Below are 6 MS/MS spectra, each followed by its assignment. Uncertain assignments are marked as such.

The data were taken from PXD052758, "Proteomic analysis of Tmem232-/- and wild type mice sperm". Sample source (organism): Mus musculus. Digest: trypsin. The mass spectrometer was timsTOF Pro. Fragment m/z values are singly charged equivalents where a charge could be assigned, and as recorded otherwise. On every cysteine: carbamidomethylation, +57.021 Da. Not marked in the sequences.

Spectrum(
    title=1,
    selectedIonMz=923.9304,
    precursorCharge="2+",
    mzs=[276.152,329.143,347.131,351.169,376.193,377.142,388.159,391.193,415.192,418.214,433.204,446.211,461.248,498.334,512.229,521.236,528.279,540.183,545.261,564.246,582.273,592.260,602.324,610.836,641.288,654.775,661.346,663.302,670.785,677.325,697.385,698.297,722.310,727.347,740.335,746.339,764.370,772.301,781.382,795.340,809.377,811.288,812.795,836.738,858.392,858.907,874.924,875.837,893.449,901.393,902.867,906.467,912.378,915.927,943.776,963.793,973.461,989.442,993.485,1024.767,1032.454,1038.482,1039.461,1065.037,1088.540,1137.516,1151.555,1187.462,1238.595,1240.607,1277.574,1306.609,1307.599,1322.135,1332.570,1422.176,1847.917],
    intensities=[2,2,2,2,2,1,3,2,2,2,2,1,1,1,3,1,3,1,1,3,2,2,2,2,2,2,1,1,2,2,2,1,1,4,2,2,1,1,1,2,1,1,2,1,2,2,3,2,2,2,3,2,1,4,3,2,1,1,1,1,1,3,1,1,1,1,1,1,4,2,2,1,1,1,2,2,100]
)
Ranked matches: {"SLSGTYMNSM[Oxidation]LTQIER": "highly likely, 90%"}
Assignments:
  906.467 y7
  993.485 y8
  1238.595 y10
  740.335 b7
  528.279 y4-NH3
  545.261 y9-H2O++
  722.310 b7-H2O

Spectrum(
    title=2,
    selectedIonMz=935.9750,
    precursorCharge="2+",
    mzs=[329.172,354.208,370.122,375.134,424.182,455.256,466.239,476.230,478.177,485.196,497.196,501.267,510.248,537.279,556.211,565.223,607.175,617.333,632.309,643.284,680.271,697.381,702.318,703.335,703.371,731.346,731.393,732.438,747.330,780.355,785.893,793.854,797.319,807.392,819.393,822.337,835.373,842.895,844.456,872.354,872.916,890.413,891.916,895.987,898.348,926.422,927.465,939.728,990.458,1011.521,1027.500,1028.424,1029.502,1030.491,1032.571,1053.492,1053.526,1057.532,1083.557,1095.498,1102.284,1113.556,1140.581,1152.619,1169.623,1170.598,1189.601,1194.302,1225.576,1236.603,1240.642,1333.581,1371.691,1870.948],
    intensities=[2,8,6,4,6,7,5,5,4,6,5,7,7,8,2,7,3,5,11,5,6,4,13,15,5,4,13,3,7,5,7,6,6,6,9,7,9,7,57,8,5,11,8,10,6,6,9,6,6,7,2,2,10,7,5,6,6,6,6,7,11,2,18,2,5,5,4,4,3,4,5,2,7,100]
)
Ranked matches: {"KGESVMVLPDLPEEEAK": "highly likely, 90%"}
Assignments:
  476.230 y4
  702.318 y6
  1027.500 y9
  1140.581 y10
  501.267 b5
  632.309 b6
  844.456 b8
  1169.623 b11
  1152.619 b11-NH3
  927.465 p-NH3++
  1870.948 p

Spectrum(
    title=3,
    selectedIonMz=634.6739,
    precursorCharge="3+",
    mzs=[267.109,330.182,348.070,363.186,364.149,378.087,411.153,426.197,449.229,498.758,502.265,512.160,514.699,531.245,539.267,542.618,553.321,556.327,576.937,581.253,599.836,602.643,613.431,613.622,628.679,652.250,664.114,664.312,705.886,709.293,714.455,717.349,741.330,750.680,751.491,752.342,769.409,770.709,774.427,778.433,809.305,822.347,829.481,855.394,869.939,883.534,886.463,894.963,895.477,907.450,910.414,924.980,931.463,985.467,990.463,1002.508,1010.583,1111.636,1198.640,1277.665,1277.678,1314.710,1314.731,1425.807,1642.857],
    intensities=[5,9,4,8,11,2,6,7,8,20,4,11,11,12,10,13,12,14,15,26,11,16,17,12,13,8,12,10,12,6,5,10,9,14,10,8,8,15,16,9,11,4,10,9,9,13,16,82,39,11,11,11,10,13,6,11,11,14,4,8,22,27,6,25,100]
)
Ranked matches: {"IFSELNSTEMHLIIVR": "highly likely, 90%"}
Assignments:
  613.431 y5
  1010.583 y8
  1111.636 y9
  556.327 y9++
  1198.640 y10
  599.836 y10++
  1425.807 y12
  894.963 y15++
  769.409 y13-NH3++
  886.463 y15-NH3++
  330.182 b3-H2O
  628.679 p-H2O+++
  364.149 int. FSE

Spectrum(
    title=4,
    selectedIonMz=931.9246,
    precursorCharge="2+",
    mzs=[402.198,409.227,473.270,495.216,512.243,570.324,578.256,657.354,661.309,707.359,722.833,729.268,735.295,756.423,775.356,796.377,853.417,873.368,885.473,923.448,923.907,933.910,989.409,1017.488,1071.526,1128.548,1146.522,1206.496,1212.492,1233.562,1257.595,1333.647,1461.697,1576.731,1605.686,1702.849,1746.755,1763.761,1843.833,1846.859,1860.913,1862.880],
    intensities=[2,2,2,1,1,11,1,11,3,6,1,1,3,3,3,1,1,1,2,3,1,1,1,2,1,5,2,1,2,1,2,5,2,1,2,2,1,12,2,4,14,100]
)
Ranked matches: {"AQENYEGGEEVSPPQTK": "almost certain, 99%"}
Assignments:
  473.270 y4
  570.324 y5
  657.354 y6
  756.423 y7
  885.473 y8
  1071.526 y10
  1128.548 y11
  1257.595 y12
  735.295 b6
  1206.496 b11

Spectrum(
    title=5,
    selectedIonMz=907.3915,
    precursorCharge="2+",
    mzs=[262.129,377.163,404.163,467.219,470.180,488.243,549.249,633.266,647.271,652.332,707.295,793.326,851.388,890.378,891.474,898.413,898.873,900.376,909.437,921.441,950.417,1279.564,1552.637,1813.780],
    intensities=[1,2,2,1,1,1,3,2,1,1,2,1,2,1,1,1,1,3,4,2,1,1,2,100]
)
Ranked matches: {"YREEEATAAEDTADDK": "highly likely, 90%"}
Assignments:
  377.163 y3
  549.249 y5
  793.326 y7
  707.295 b5
  950.417 b8
  633.266 b11++
  1552.637 b14
  898.873 p-NH3++

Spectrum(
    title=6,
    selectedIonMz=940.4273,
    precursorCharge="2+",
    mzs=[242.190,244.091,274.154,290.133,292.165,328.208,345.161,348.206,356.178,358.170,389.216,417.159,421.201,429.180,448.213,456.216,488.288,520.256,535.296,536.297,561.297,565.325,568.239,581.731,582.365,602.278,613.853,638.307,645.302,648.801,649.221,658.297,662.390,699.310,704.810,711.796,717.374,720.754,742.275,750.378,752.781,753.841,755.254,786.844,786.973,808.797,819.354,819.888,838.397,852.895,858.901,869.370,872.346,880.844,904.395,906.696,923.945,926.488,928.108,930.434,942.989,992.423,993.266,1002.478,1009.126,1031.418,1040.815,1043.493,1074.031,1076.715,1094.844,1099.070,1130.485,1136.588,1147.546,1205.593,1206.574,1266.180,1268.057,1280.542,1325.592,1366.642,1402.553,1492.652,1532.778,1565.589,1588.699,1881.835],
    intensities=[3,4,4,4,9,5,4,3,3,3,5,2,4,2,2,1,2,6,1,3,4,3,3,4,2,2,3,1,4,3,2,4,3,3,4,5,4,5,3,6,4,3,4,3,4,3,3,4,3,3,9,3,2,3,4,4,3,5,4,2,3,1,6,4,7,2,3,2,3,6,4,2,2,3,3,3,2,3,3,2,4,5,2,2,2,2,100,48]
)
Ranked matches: {"KYPPYTGFGSEEDSFR": "more likely than not, 65%"}
Assignments:
  869.370 y7
  1130.485 y10
  1588.699 y14
  292.165 b2
  389.216 b3
  750.378 b6
  274.154 b2-H2O